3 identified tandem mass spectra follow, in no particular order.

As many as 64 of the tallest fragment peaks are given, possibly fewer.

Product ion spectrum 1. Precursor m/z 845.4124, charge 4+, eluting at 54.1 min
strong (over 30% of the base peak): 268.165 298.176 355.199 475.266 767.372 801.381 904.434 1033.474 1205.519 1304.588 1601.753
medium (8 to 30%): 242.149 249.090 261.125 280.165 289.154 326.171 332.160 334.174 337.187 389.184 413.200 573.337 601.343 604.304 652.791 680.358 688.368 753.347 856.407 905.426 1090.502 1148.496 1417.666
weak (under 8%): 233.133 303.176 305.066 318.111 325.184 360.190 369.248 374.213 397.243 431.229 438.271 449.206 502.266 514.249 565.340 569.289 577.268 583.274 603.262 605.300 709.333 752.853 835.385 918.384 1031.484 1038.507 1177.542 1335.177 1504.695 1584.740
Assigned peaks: 303.18 y2+ | 374.21 y3+ | 475.27 y4+ | 604.30 y5+ | 767.37 y6+ | 904.43 y7+ | 1033.47 y8+ | 1148.50 y9+ | 1205.52 y10+ | 603.26 y10++ | 1304.59 y11+ | 652.79 y11++ | 1417.67 y12+ | 709.33 y12++ | 1504.70 y13+ | 752.85 y13++ | 1601.75 y14+ | 801.38 y14++ | 577.27 y15+++ | 334.17 b3+ | 431.23 b4+ | 502.27 b5+ | 601.34 b6+ | 688.37 b7+ | 1584.74 y14-NH3+ | 856.41 y15-H2O++ | 573.34 a6+ | 242.15 LQ internal | 249.09 TM[+15.9949] internal | 261.13 YP internal | 268.17 PAV internal | 280.17 SPL-H2O internal | 298.18 SPL internal | 326.17 PLD internal | 332.16 YPA internal | 355.20 PAVS internal | 389.18 M[+15.9949]LQ internal | 397.24 VSPL internal | 413.20 SPLD internal | 449.21 STM[+15.9949]L internal | 514.25 PLDST internal | 569.29 PSIVGD internal
Suggested sequence: GIYPAVSPLDSTSTM[+15.9949]LQPSIVGDEHYETAQR 0.99

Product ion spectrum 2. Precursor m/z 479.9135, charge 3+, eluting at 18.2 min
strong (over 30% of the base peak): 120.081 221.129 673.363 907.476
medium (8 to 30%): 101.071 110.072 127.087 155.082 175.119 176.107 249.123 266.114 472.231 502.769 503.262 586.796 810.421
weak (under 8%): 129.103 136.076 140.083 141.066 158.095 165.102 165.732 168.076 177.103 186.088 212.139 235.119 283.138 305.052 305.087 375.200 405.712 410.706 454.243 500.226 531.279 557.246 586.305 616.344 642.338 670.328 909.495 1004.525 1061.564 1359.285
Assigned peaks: 175.12 y1+ | 375.20 y3+ | 503.26 y4+ | 616.34 y5+ | 673.36 y6+ | 810.42 y7+ | 405.71 y7++ | 907.48 y8+ | 454.24 y8++ | 1004.53 y9+ | 502.77 y9++ | 1061.56 y10+ | 531.28 y10++ | 249.12 b2+ | 158.10 y1-NH3+ | 586.31 y11-H2O++ | 586.80 y11-NH3++ | 221.13 a2+ | 127.09 GP-CO internal | 155.08 GP internal | 186.09 QG internal | 235.12 PH internal | 101.07 Imm-Q | 110.07 Imm-H | 120.08 Imm-F
Suggested sequence: TFQGPPHGIQAER 0.99

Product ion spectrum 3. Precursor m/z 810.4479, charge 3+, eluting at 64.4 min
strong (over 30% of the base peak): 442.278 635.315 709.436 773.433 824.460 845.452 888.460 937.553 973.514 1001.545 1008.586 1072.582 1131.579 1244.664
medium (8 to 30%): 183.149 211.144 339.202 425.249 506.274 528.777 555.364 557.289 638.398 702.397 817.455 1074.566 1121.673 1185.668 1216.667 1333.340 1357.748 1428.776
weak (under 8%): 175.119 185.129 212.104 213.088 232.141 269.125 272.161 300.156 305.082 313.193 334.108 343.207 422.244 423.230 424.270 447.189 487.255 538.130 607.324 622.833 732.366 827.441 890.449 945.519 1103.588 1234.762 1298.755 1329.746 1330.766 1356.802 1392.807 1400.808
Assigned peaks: 175.12 y1+ | 232.14 y2+ | 442.28 y4+ | 555.36 y5+ | 702.40 y6+ | 773.43 y7+ | 888.46 y8+ | 1001.55 y9+ | 1072.58 y10+ | 1185.67 y11+ | 1298.76 y12+ | 343.21 b3+ | 506.27 b4+ | 635.32 b5+ | 732.37 b6+ | 845.45 b7+ | 423.23 b7++ | 973.51 b8+ | 487.26 b8++ | 1074.57 b9+ | 1131.58 b10+ | 1244.66 b11+ | 622.83 b11++ | 1357.75 b12+ | 1428.78 b13+ | 424.27 y4-H2O+ | 425.25 y4-NH3+ | 638.40 y6-CH4SO+ | 709.44 y7-CH4SO+ | 824.46 y8-CH4SO+ | 937.55 y9-CH4SO+ | 1008.59 y10-CH4SO+ | 1121.67 y11-CH4SO+ | 827.44 b7-H2O+ | 528.78 b9-H2O++ | 557.29 b10-H2O++ | 607.32 a5+ | 817.46 a7+ | 945.52 a8+ | 1103.59 a10+ | 1216.67 a11+ | 1329.75 a12+ | 183.15 PL-CO internal | 185.13 IA internal | 211.14 PL internal | 272.16 TGL internal | 300.16 AID internal | 334.11 DAM[+15.9949] internal | 339.20 PLQ internal | 447.19 IDAM[+15.9949] internal
Suggested sequence: RSVYEPLQTGLIAIDAM[+15.9949]IPIGR 0.90 or RSVYEPLQTGLIAIDSMIPIGR 0.05
The evidence is split between these peptides.

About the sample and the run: Proteolytic enzyme: trypsin. The fragmentation method was HCD, and the measurements were made on Q Exactive HF.